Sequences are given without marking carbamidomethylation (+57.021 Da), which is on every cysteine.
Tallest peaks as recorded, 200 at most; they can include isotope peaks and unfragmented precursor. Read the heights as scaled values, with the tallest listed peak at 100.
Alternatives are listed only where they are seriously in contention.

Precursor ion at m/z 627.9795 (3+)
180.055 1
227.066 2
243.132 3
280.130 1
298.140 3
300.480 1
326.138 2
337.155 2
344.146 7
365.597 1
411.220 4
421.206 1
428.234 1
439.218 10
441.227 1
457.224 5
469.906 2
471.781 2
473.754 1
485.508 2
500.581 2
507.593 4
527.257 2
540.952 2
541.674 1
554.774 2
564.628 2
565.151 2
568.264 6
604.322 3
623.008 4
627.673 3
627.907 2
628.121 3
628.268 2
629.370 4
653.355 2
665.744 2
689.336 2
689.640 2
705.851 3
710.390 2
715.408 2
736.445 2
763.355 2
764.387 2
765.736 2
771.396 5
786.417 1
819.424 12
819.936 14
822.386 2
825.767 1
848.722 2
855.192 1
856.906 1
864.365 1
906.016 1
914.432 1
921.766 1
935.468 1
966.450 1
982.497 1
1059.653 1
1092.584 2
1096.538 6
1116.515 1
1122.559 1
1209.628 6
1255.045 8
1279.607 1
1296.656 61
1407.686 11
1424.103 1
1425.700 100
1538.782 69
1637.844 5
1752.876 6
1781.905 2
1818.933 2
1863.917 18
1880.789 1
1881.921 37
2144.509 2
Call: EDVIESIK[hydroxyisobutyryl]YDGTDRR
Confidence: toss-up
Measured neutral mass: 1880.917 Da
Fragment assignments:
- y5, 604.322
- y8 +K[hydroxyisobutyryl]YD, 1096.538
- y9 +I, 1209.628
- y10 +S, 1296.656
- y11 +E, 1425.700
- y12 +I, 1538.782
- y13 +V, 1637.844
- y13(2+), 819.424
- y14 +D, 1752.876
- b3 +EDV, 344.146
- b4 +I, 457.224
- y3-H2O, 428.234
- y11-H2O, 1407.686
- b2-H2O, 227.066
- b3-H2O, 326.138
- b4-H2O, 439.218
- b5-H2O, 568.264
- p, 1881.921
- internal IE, 243.132

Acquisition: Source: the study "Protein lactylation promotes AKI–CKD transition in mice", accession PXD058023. Species sampled: Mus musculus. Conditions of this sample: material: kidney. Protease used: trypsin. The mass spectrometer was timsTOF Pro. Note that fragments of known charge are reported as if singly charged.